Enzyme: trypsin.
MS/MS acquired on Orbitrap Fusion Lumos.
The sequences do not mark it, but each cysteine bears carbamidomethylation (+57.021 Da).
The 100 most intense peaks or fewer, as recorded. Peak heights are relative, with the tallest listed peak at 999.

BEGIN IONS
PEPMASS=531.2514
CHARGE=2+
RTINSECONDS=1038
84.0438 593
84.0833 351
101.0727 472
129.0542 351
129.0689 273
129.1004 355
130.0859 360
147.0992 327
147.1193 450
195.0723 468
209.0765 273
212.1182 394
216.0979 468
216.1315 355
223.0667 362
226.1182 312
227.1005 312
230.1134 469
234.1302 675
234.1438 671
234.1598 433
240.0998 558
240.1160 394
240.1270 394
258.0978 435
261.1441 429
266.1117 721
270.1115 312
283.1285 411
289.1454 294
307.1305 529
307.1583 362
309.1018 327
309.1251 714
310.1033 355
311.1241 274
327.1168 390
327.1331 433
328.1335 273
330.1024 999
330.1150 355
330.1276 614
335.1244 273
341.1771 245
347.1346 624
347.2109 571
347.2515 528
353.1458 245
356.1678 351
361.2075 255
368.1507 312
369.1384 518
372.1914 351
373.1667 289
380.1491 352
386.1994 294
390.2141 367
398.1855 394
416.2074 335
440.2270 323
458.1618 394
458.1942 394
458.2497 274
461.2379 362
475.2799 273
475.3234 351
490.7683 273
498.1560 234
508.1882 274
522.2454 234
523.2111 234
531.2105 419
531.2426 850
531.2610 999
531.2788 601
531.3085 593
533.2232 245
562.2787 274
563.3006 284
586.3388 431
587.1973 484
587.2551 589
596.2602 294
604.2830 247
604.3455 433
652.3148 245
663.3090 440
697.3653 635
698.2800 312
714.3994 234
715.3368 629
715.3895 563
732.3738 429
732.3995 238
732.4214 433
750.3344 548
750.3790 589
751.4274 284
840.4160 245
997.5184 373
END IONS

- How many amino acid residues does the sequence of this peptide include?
  Length: 9 residues.

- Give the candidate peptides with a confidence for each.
  (pyro)-QAM(ox)QEQLSK
Confidence: 0.99

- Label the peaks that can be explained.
  y2 at 234.1438 | y4 at 475.2799 | y5 at 604.3455 | y6 at 732.3995 | y7^2+ at 440.2270 | b3 at 330.1150 | b4 at 458.1618 | b5 at 587.1973 | y1-H2O at 129.1004 | y1-NH3 at 130.0859 | y2-H2O at 216.1315 | y4-NH3 at 458.2497 | y5-H2O at 586.3388 | y6-H2O at 714.3994 | y6-NH3 at 715.3368 | b3-CH4SO at 266.1117 | b5-CH4SO at 523.2111 | a1 at 84.0438 | parent-H2O^2+ at 522.2454 | K-NH3 immonium at 84.0833 | Q immonium at 101.0727

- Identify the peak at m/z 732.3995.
  The peak at m/z 732.3995 is assigned to y6, which represents the last 6 residues (QEQLSK), charge 1+.

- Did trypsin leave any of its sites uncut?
  No missed cleavages.

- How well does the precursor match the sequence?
  With a calculated m/z of 531.2502, the error comes to +2.2 ppm.

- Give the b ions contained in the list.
  b3, b4 and b5.